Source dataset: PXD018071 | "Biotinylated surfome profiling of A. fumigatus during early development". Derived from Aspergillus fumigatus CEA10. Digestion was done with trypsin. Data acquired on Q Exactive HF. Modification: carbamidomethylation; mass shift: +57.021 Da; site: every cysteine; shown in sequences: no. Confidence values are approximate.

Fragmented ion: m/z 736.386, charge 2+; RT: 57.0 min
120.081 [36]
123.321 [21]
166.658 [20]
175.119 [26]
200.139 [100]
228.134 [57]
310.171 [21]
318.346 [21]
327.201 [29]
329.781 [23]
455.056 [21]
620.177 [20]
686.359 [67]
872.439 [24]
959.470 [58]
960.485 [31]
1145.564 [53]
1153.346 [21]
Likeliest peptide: NLVSVSWGPNAATR (0.90)
Formula: C64H102N20O20; Intensity explained: 64%; Cleavages seen: 6 of 13; Source protein: Ribosomal eL28/Mak16 domain-containing protein (KXV57_001397, A0A9P8SP89); Location: 85-98; Protein's organism: Aspergillus fumigatus
Assigned peaks: 175.119 = y1, 200.139 = a2, 228.134 = b2, 327.201 = b3, 686.359 = y7, 872.439 = y8, 959.470 = y9, 1145.564 = y11